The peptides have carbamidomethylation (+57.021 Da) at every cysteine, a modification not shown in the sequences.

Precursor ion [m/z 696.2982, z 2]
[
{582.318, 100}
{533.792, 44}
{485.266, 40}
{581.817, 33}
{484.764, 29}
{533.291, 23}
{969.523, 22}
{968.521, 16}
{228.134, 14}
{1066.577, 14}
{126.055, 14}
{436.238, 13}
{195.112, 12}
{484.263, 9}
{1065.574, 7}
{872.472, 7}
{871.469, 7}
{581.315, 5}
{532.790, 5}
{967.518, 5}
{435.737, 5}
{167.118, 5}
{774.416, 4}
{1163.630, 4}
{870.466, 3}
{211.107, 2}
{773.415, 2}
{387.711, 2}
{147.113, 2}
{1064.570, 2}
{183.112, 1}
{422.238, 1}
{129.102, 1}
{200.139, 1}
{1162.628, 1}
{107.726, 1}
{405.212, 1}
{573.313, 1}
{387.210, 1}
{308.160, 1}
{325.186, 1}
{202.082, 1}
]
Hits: unidentified

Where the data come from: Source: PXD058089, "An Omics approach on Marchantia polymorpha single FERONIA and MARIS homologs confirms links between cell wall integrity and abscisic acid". Source organism: Marchantia polymorpha. Sample details: run type: fraction series; material: thallus with rhizoids; pooled conditions: Tak-1, Tak-2, Mpfer-1, Mpmri-1; extract: strong cation exchange fractionation; fraction: SCX fraction 5. The peptides result from digestion with trypsin. MS/MS on Q Exactive Plus, fragmentation by HCD.